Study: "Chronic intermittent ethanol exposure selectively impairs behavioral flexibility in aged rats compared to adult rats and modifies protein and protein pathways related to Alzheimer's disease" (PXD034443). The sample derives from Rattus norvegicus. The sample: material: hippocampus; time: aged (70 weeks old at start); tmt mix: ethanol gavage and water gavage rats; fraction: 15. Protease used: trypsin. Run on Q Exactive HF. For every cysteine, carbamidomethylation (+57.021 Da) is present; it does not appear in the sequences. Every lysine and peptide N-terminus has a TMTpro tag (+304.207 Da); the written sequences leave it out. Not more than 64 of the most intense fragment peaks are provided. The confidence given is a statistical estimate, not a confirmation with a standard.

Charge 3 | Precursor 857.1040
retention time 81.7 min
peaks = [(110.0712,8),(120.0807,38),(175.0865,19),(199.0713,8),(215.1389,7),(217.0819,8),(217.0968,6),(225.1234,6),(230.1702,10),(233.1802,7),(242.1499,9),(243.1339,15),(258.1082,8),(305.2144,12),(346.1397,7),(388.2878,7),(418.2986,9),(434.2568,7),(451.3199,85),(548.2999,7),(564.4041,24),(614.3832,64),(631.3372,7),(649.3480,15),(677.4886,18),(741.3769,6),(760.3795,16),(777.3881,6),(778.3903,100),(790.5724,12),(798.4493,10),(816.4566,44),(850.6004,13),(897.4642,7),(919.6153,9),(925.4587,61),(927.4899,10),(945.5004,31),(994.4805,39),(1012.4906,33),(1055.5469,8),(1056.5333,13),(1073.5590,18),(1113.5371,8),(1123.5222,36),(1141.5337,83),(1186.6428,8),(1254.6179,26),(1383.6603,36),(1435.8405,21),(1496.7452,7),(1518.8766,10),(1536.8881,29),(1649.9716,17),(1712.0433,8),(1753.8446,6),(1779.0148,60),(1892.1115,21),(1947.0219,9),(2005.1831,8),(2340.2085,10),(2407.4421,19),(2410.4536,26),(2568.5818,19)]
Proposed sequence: ENTEFSELELQEW(+15.99)YK
How sure: 0.90
PTMs: oxidation on W13
Elemental formula: C104[13C]14H175N21[15N]4O38
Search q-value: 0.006
Ions assigned: [(120.08, "imm. F"), (199.07, "int(SE-H2O)"), (215.14, "int(EL-CO)"), (217.08, "int(SE)"), (225.12, "int(EL-H2O)"), (242.15, "int(LQ)"), (243.13, "int(EL)"), (258.11, "int(QE)"), (305.21, "cleaved tag"), (434.26, "b1"), (451.32, "y1"), (548.30, "b2"), (614.38, "y2"), (631.34, "b3-H2O"), (649.35, "b3"), (760.38, "b4-H2O"), (778.39, "b4"), (798.45, "y3-H2O"), (816.46, "y3"), (897.46, "a5"), (925.46, "b5"), (927.49, "y4-H2O"), (945.50, "y4"), (994.48, "b6-H2O"), (1012.49, "b6"), (1055.55, "y5-H2O"), (1056.53, "y5-NH3"), (1073.56, "y5"), (1113.54, "a7"), (1123.52, "b7-H2O"), (1141.53, "b7"), (1186.64, "y6"), (1254.62, "b8"), (1383.66, "b9"), (1496.75, "b10"), (1753.84, "b12")]